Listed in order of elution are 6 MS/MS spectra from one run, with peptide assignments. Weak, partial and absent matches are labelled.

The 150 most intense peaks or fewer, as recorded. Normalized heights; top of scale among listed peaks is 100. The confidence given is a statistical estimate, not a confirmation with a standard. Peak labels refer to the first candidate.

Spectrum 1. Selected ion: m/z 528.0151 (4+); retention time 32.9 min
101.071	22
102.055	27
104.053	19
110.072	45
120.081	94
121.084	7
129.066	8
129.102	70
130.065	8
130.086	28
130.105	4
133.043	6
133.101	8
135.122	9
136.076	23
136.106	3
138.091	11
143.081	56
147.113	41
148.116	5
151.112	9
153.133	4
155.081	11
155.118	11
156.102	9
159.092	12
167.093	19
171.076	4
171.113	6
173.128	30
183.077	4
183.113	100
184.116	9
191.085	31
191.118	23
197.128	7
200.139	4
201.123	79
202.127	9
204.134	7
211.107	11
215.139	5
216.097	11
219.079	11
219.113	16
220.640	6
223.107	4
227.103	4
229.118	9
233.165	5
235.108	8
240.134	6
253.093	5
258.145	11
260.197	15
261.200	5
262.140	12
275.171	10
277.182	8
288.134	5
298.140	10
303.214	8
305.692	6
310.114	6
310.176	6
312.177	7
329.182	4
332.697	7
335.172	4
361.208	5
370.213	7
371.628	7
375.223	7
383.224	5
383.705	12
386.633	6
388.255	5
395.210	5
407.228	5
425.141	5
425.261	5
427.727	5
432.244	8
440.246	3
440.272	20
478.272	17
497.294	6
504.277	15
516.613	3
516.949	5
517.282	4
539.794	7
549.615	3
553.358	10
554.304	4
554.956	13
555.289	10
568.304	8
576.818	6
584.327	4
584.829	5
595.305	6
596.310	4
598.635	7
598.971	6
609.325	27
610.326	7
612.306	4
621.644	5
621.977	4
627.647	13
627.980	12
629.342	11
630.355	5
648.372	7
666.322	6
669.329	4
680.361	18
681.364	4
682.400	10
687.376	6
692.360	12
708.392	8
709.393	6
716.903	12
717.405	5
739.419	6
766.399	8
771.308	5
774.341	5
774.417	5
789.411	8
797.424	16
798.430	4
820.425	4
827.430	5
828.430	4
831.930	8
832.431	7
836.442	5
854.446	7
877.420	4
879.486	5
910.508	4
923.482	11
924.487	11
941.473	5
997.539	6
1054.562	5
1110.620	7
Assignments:
m/z 102.055: a1
m/z 104.053: imm(M)
m/z 110.072: imm(H)
m/z 129.102: y1-18
m/z 130.086: y1-17
m/z 130.105: y1-18 13C
m/z 147.113: y1
m/z 148.116: y1 13C
m/z 201.123: a2
m/z 202.127: a2 13C
m/z 211.107: b2-18
m/z 220.640: y3^2
m/z 229.118: b2
m/z 277.182: y4^2
m/z 298.140: b3-18
m/z 303.214: y2
m/z 332.697: y5-18^2
m/z 440.272: y3
m/z 478.272: y11^3
m/z 516.613: y12^3
m/z 516.949: y12^3 13C
m/z 517.282: y12^3 13C2
m/z 553.358: y4
m/z 554.956: y13^3
m/z 555.289: y13^3 13C
m/z 598.635: y14^3
m/z 598.971: y14^3 13C
m/z 627.647: y15^3
m/z 627.980: y15^3 13C
m/z 648.372: y10^2
m/z 682.400: y5
m/z 708.392: y11-17^2
m/z 716.903: y11^2
m/z 717.405: y11^2 13C
m/z 774.417: y12^2
m/z 797.424: y6
m/z 798.430: y6 13C
m/z 831.930: y13^2
m/z 832.431: y13^2 13C
m/z 910.508: y7
m/z 997.539: y8
m/z 1110.620: y9
Match: EVSMDDHK(cam)LSLDELHRK (prob. 0.45); else EVSMDDHKLSLDE(cam)LHRK (prob. 0.15); else EVSMDDH(cam)KLSLDELHRK (prob. 0.10)
The site of the modification is ambiguous.

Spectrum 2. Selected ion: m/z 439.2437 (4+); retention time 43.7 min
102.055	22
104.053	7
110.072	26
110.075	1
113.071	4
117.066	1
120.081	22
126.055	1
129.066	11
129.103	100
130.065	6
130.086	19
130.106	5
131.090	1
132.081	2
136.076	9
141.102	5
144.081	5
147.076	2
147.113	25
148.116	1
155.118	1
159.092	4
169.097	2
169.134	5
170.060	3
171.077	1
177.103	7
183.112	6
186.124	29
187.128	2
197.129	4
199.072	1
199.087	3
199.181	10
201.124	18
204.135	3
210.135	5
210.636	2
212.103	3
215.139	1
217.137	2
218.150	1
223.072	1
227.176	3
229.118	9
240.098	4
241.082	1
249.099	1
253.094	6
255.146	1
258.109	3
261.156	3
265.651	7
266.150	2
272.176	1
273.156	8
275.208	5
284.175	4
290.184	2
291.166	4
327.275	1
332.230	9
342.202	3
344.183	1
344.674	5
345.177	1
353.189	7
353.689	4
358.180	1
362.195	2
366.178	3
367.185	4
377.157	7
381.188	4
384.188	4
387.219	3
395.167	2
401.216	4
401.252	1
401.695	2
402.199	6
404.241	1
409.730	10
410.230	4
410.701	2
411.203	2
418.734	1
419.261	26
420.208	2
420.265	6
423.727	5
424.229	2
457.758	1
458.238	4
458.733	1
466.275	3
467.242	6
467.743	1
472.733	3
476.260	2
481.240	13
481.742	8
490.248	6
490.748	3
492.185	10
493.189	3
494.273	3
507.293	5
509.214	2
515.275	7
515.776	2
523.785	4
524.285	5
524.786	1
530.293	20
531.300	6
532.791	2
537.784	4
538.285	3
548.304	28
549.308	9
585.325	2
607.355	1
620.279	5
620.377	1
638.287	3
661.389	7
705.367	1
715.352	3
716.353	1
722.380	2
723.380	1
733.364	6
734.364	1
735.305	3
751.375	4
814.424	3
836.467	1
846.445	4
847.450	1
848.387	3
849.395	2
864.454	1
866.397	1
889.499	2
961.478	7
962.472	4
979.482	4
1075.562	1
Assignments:
m/z 102.055: a1
m/z 110.072: imm(H)
m/z 129.103: y1-18
m/z 130.086: y1-17
m/z 130.106: y1-18 13C
m/z 131.090: y1-17 13C
m/z 147.113: y1
m/z 148.116: y1 13C
m/z 186.124: int GK
m/z 187.128: int GK 13C
m/z 199.181: int IL-28
m/z 201.124: int LD-28
m/z 210.135: y4^2
m/z 210.636: y4^2 13C
m/z 227.176: int IL
m/z 229.118: int LD
m/z 240.098: b2-18
m/z 241.082: b2-17
m/z 253.094: int HD
m/z 255.146: int SGK-18
m/z 258.109: b2
m/z 265.651: y5-18^2
m/z 266.150: y5-18^2 13C
m/z 273.156: int SGK
m/z 275.208: y2
m/z 332.230: y3
m/z 342.202: int ILD
m/z 367.185: b6-18^2
m/z 377.157: b3-18
m/z 381.188: int HDK
m/z 395.167: b3
m/z 401.252: y4-18
m/z 402.199: int ESGK
m/z 419.261: y4
m/z 420.265: y4 13C
m/z 423.727: b7-18^2
m/z 424.229: b7-18^2 13C
m/z 481.240: b8-18^2
m/z 481.742: b8-18^2 13C
m/z 490.248: b8^2
m/z 490.748: b8^2 13C
m/z 492.185: b4-18
m/z 493.189: b4-18 13C
m/z 494.273: int HDKI
m/z 530.293: y5-18
m/z 531.300: y5-18 13C
m/z 537.784: b9-18^2
m/z 538.285: b9-18^2 13C
m/z 548.304: y5
m/z 549.308: y5 13C
m/z 620.279: b5-18
m/z 638.287: b5
m/z 661.389: y6
m/z 723.380: a6
m/z 733.364: b6-18
m/z 734.364: b6-18 13C
m/z 751.375: b6
m/z 836.467: a7
m/z 846.445: b7-18
m/z 847.450: b7-18 13C
m/z 864.454: b7
m/z 889.499: y8
m/z 961.478: b8-18
m/z 979.482: b8
Match: EQHDKILDLIESGKK via the M+1 peak (prob. 0.99)
Modified residues: none; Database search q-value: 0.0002

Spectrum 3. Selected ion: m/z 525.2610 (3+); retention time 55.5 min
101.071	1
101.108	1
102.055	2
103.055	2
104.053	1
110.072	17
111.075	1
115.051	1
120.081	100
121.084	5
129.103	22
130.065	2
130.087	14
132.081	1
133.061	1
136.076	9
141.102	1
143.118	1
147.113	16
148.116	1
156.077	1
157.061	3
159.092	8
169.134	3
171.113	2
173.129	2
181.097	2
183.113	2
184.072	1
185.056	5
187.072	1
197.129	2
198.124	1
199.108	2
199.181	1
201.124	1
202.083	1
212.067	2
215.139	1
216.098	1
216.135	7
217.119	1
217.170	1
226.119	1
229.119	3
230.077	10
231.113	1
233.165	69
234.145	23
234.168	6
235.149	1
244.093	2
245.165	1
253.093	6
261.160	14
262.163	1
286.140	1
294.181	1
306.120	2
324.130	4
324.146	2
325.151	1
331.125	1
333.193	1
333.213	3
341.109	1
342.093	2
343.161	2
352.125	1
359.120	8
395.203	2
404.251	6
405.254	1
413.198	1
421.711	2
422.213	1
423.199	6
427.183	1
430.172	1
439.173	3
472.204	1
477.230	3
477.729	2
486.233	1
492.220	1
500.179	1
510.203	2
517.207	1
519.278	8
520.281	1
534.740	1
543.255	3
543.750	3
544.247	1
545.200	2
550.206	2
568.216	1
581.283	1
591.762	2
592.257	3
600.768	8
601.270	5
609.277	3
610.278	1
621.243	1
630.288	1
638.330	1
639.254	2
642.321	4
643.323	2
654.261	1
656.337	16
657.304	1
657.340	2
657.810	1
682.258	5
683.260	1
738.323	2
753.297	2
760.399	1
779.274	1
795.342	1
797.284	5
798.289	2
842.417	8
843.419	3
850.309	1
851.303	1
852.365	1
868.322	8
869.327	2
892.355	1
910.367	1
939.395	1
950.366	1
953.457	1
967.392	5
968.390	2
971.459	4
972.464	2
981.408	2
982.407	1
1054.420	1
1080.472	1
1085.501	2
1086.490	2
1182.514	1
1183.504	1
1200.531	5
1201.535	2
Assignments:
m/z 101.108: imm(K)
m/z 102.055: imm(E)
m/z 110.072: imm(H)
m/z 111.075: imm(H) 13C
m/z 120.081: imm(F)
m/z 121.084: imm(F) 13C
m/z 129.103: y1-18
m/z 130.087: y1-17
m/z 143.118: int AV-28
m/z 147.113: y1
m/z 148.116: y1 13C
m/z 159.092: imm(W)
m/z 171.113: int AV
m/z 187.072: int DA
m/z 201.124: int IN(deam)-28
m/z 202.083: int N(deam)N-28
m/z 216.098: int NE-28
m/z 216.135: y2-18
m/z 217.119: y2-17
m/z 229.119: int IN(deam)
m/z 230.077: int N(deam)N
m/z 233.165: a2
m/z 234.145: y2
m/z 234.168: a2 13C
m/z 235.149: y2 13C
m/z 244.093: int NE
m/z 253.093: int HD
m/z 261.160: b2
m/z 262.163: b2 13C
m/z 286.140: int DAV
m/z 324.130: int HDA
m/z 324.146: int WH
m/z 325.151: int WH 13C
m/z 333.213: y3
m/z 341.109: int N(deam)NE-18
m/z 343.161: int IN(deam)N
m/z 359.120: int N(deam)NE
m/z 404.251: y4
m/z 405.254: y4 13C
m/z 413.198: y7-17^2
m/z 421.711: y7^2
m/z 422.213: y7^2 13C
m/z 423.199: int HDAV
m/z 430.172: int NEW
m/z 439.173: int WHD
m/z 472.204: int IN(deam)NE
m/z 477.230: y8-18^2
m/z 477.729: y8-18^2 13C
m/z 486.233: y8^2
m/z 519.278: y5
m/z 520.281: y5 13C
m/z 534.740: y9-17^2
m/z 543.255: y9^2
m/z 545.200: int N(deam)NEW
m/z 568.216: int EWHD
m/z 591.762: y10-18^2
m/z 592.257: y10-17^2
m/z 600.768: y10^2
m/z 601.270: y10^2 13C
m/z 638.330: y6-18
m/z 656.337: y6
m/z 657.304: y11^2
m/z 657.340: y6 13C
m/z 657.810: y11^2 13C
m/z 842.417: y7
m/z 843.419: y7 13C
m/z 953.457: y8-18
m/z 971.459: y8
m/z 972.464: y8 13C
m/z 1085.501: y9
m/z 1182.514: y10-18
m/z 1183.504: y10-17
m/z 1200.531: y10
m/z 1201.535: y10 13C
Match: LFIN(deam)NEWHDAVSK (prob. 0.55); else LFINN(deam)EWHDAVSK (prob. 0.40)
The site of the modification is ambiguous.

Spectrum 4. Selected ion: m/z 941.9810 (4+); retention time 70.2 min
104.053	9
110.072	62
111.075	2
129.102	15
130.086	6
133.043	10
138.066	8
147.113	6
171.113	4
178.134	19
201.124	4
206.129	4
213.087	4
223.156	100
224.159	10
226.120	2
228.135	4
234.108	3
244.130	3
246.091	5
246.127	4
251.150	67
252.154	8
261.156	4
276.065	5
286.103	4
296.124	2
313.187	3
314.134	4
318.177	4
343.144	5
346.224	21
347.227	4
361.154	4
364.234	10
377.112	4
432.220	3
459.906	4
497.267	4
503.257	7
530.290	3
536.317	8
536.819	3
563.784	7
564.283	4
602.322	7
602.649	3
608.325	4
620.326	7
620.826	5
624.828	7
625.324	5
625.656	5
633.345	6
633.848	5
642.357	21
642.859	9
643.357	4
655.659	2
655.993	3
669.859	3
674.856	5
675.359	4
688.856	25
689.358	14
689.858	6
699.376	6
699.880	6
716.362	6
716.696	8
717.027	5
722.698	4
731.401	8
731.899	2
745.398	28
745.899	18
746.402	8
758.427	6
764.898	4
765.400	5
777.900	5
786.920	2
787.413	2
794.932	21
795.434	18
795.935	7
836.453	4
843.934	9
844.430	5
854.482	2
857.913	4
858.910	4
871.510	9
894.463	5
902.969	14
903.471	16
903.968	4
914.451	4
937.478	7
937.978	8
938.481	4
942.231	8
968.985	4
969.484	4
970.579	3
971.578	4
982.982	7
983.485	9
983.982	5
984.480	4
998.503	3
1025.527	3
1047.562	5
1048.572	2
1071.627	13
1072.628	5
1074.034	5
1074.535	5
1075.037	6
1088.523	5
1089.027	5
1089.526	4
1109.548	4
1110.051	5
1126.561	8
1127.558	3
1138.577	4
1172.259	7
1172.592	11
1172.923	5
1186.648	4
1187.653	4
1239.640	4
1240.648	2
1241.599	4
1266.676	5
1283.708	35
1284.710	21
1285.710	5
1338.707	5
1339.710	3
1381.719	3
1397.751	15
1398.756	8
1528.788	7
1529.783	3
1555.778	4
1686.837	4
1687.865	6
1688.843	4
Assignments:
m/z 104.053: imm(M)
m/z 110.072: imm(H)
m/z 111.075: imm(H) 13C
m/z 129.102: y1-18
m/z 130.086: y1-17
m/z 133.043: imm(C(cam))
m/z 147.113: y1
m/z 201.124: int VT
m/z 213.087: int PD
m/z 223.156: a2
m/z 224.159: a2 13C
m/z 244.130: y2-17
m/z 246.091: int MN
m/z 251.150: b2
m/z 252.154: b2 13C
m/z 261.156: y2
m/z 276.065: int DC(cam)
m/z 296.124: int PDT-18
m/z 314.134: int PDT
m/z 318.177: y3
m/z 343.144: int MNP
m/z 346.224: b3-18
m/z 347.227: b3-18 13C
m/z 361.154: int C(cam)IS
m/z 364.234: b3
m/z 377.112: int TDC(cam)
m/z 497.267: b13^3
m/z 503.257: y6
m/z 530.290: b14^3
m/z 536.317: y11^2
m/z 536.819: y11^2 13C
m/z 602.322: y7
m/z 624.828: b11^2
m/z 625.324: b11^2 13C
m/z 642.357: y13^2
m/z 642.859: y13^2 13C
m/z 643.357: y13^2 13C2
m/z 655.659: b17^3
m/z 655.993: b17^3 13C
m/z 688.856: b12^2
m/z 689.358: b12^2 13C
m/z 689.858: b12^2 13C2
m/z 699.376: y14^2
m/z 699.880: y14^2 13C
m/z 745.398: b13^2
m/z 745.899: b13^2 13C
m/z 746.402: b13^2 13C2
m/z 758.427: y8
m/z 764.898: y15^2
m/z 765.400: y15^2 13C
m/z 794.932: b14^2
m/z 795.434: b14^2 13C
m/z 795.935: b14^2 13C2
m/z 836.453: b15-18^2
m/z 843.934: y17^2
m/z 844.430: y17^2 13C
m/z 854.482: y9-17
m/z 871.510: y9
m/z 894.463: b16-17^2
m/z 902.969: b16^2
m/z 903.471: b16^2 13C
m/z 903.968: b16^2 13C2
m/z 937.478: precursor-17^4
m/z 970.579: y10
m/z 971.578: y10 13C
m/z 982.982: b17^2
m/z 983.485: b17^2 13C
m/z 983.982: b17^2 13C2
m/z 984.480: b17^2 13C3
m/z 1047.562: b9
m/z 1048.572: b9 13C
m/z 1071.627: y11
m/z 1072.628: y11 13C
m/z 1074.034: b19-18^2
m/z 1074.535: b19-18^2 13C
m/z 1075.037: b19-18^2 13C2
m/z 1088.523: y21^2
m/z 1089.027: y21^2 13C
m/z 1089.526: y21^2 13C2
m/z 1109.548: b20-18^2
m/z 1110.051: b20-18^2 13C
m/z 1186.648: y12
m/z 1187.653: y12 13C
m/z 1266.676: y13-17
m/z 1283.708: y13
m/z 1284.710: y13 13C
m/z 1285.710: y13 13C2
m/z 1397.751: y14
m/z 1398.756: y14 13C
m/z 1528.788: y15
m/z 1529.783: y15 13C
Match: HIITTTRSHSNQLVTDC(cam)ISAMNPDTVLRVGGAGNK via the M+1 peak (prob. 0.99)
Modified residues: carbamidomethylation on C17; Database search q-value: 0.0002

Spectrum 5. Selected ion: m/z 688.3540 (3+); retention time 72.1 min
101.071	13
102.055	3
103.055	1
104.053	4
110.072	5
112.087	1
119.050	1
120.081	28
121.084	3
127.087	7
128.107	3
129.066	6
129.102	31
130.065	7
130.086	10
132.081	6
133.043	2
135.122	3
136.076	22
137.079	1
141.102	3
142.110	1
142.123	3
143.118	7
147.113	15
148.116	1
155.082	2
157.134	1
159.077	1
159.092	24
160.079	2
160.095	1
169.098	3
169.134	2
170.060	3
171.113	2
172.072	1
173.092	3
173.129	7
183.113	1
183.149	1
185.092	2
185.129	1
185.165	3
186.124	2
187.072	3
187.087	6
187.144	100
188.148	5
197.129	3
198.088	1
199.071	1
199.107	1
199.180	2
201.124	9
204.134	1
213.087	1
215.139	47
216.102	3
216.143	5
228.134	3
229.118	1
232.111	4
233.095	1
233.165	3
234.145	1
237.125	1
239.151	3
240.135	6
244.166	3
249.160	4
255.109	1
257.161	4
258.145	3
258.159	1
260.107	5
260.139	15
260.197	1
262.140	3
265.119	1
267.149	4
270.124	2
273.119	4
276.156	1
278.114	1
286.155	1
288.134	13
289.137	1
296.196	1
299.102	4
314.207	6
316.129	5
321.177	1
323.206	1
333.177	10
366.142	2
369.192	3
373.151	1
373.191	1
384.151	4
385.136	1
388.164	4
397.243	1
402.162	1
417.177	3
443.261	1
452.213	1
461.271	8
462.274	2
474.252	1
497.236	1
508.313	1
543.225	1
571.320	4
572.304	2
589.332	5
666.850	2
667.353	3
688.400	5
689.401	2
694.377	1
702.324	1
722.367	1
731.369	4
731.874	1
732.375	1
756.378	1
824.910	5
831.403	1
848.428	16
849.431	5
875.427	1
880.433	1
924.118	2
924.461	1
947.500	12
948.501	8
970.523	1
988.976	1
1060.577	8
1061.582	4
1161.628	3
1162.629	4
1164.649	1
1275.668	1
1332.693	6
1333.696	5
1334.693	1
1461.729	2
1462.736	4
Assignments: none made
Match: no peptide assigned

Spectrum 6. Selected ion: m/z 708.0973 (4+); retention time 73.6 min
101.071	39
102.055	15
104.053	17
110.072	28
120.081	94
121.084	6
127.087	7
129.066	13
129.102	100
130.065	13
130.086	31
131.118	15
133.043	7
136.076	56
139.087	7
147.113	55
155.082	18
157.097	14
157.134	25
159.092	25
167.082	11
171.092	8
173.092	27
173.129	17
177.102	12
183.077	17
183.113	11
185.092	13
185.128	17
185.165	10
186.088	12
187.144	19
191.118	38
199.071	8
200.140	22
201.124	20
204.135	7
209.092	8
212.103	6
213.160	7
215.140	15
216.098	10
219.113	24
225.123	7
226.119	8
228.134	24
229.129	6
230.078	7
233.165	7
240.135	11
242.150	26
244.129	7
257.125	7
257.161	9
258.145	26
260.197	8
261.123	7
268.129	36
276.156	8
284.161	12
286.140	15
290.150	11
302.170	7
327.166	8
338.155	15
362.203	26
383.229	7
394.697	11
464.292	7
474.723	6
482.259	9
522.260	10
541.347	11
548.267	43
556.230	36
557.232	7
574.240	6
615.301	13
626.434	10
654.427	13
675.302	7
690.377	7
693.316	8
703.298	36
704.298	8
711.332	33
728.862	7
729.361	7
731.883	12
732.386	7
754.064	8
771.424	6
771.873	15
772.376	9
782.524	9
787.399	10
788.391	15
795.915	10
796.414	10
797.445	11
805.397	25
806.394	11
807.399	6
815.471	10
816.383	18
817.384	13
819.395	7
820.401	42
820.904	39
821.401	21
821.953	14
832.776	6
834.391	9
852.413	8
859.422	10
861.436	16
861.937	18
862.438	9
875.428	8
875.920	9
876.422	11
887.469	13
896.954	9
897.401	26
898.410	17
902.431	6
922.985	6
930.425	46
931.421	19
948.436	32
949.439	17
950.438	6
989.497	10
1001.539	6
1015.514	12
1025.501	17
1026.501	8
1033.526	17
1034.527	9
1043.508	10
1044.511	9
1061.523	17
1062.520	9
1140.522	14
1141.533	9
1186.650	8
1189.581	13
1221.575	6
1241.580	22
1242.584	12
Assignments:
m/z 101.071: imm(Q)
m/z 102.055: a1
m/z 120.081: imm(F)
m/z 121.084: imm(F) 13C
m/z 129.066: int AG
m/z 129.102: y1-18
m/z 130.086: y1-17
m/z 133.043: imm(C(cam))
m/z 136.076: imm(Y)
m/z 147.113: y1
m/z 157.097: int PS-28
m/z 159.092: imm(W)
m/z 167.082: int PS-18
m/z 173.092: a2
m/z 183.077: b2-18
m/z 185.092: int PS
m/z 187.144: int TL-28
m/z 200.140: int IN-28
m/z 215.140: int TL
m/z 216.098: int SQ
m/z 226.119: int QP
m/z 228.134: int IN
m/z 242.150: int LQ
m/z 244.129: int DK
m/z 257.161: y2-18
m/z 258.145: y2-17
m/z 268.129: int PST-18
m/z 284.161: int STL-18
m/z 286.140: int PST
m/z 302.170: int STL
m/z 362.203: y3
m/z 474.723: b8^2
m/z 522.260: b9-18^2
m/z 548.267: y5
m/z 556.230: b5-18
m/z 557.232: b5-18 13C
m/z 574.240: b5
m/z 615.301: int PSTLTD
m/z 693.316: y6-18
m/z 703.298: b6-18
m/z 704.298: b6-18 13C
m/z 711.332: y6
m/z 728.862: b13-18^2
m/z 729.361: b13-18^2 13C
m/z 771.873: y13^2
m/z 772.376: y13^2 13C
m/z 806.394: a7
m/z 807.399: a7 13C
m/z 816.383: b7-18
m/z 817.384: b7-18 13C
m/z 820.401: y14^2
m/z 820.904: y14^2 13C
m/z 821.401: y14^2 13C2
m/z 834.391: b7
m/z 875.428: y15-18^2
m/z 875.920: y15-17^2
m/z 876.422: y15-17^2 13C
m/z 897.401: y7
m/z 898.410: y7 13C
m/z 902.431: b16^2
m/z 930.425: b8-18
m/z 931.421: b8-18 13C
m/z 948.436: b8
m/z 949.439: b8 13C
m/z 950.438: b8 13C2
m/z 1025.501: y8
m/z 1026.501: y8 13C
m/z 1033.526: a9
m/z 1034.527: a9 13C
m/z 1043.508: b9-18
m/z 1044.511: b9-18 13C
m/z 1061.523: b9
m/z 1062.520: b9 13C
m/z 1140.522: y9
m/z 1141.533: y9 13C
m/z 1189.581: b10
m/z 1241.580: y10
m/z 1242.584: y10 13C
Match: EAGC(cam)RFINLQPSTLTDKWYGESQK via the M+1 peak (prob. 0.99)
Modified residues: carbamidomethylation on C4; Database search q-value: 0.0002

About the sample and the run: Derived from Mus musculus. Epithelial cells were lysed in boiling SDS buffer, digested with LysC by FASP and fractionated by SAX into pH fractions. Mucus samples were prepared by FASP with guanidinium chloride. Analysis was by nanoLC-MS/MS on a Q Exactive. The sample: fraction: SAX fraction pH 3. Fragmentation method: HCD.